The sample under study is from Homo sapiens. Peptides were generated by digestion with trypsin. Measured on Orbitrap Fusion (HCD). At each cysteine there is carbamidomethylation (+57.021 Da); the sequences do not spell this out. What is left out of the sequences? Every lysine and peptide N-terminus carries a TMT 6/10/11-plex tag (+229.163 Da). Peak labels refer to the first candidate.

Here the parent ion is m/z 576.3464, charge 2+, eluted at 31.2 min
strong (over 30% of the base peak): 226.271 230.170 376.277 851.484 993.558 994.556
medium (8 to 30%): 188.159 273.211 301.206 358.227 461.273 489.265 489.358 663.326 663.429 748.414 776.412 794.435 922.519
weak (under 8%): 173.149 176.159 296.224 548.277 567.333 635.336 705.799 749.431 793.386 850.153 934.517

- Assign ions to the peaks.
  [(376.277, "y1"), (489.358, "y2"), (663.429, "y4"), (851.484, "y6"), (301.206, "b1"), (358.227, "b2"), (489.265, "b3"), (663.326, "b5"), (776.412, "b6"), (273.211, "a1"), (461.273, "a3"), (635.336, "a5"), (748.414, "a6"), (567.333, "precursor-H2O²⁺"), (230.170, "whole tag")]

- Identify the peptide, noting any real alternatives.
  AGMSSLK, 0.98

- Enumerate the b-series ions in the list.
  b1, b2, b3, b5 and b6.

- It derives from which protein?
  T-complex protein 1 subunit zeta (CCT6A, P40227), residues 524 to 530 (not unique: other genes encoding it, 1).

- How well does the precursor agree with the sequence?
  Expected m/z 576.3466; deviation -0.3 ppm.